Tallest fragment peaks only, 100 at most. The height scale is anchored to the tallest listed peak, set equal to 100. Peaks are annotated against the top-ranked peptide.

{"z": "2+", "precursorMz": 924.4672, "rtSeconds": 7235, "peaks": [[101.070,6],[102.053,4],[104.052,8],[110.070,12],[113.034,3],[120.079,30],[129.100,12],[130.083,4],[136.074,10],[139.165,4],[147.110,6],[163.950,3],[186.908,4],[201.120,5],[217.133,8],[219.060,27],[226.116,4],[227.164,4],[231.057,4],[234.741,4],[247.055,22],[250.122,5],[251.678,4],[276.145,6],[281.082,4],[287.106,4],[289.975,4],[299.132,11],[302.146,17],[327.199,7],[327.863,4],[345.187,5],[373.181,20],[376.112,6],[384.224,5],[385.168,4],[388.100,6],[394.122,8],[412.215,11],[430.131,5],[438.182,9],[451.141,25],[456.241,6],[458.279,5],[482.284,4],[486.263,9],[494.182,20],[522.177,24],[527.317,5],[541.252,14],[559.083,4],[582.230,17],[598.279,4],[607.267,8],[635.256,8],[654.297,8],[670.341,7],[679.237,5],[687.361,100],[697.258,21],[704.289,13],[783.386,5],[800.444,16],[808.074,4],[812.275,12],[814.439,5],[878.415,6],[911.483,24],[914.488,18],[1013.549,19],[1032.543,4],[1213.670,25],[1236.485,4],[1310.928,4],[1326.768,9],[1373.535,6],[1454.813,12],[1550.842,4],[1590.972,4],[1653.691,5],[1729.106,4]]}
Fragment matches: 102.053 is Imm-E, 120.079 is Imm-F, 129.100 is y1-H2O, 130.083 is y1-NH3, 147.110 is y1, 201.120 is internal-LS, 219.060 is a2, 247.055 is b2, 299.132 is internal-PSN, 302.146 is internal-PFG, 327.199 is internal-IVN, 373.181 is internal-PFGA, 376.112 is b3-H2O, 394.122 is b3, 412.215 is internal-NLPS, 451.141 is b4, 486.263 is internal-PFGAL, 494.182 is a5, 522.177 is b5, 607.267 is a6, 635.256 is b6, 670.341 is y6-NH3, 687.361 is y6, 704.289 is b7-H2O, 800.444 is y7, 914.488 is y8, 1013.549 is y9, 1213.670 is y11, 1326.768 is y12, 1454.813 is y14
Potential peptides:
- C[Methylthio]PFGALSIVNLPSNLEK (almost certain)
Calculated mass: 1846.9321 Da
Precursor mass error: -6.6 ppm
Matched intensity: 61%
Cleavages seen: 10 of 16
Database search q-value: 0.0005
Source protein: ATP-binding cassette sub-family E member 1 (Abce1, P61222)
Residues: 65-81
Taxon: Mus musculus
Precursor neutral mass: 1846.920 Da

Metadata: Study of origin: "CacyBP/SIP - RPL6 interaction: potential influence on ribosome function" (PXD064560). Biological source: Mus musculus. NB2a cells transfected with 3xFLAG-CacyBP/SIP or empty vector; lysates immunoprecipitated on anti-FLAG M2 agarose, washed, and beads digested; nanoLC-MS/MS on Evosep One–Orbitrap Exploris 480 or nanoAcquity–Orbitrap Velos. Sample conditions: strain: NB2a neuroblastoma cell line; material: cell lysate. Digestion: trypsin.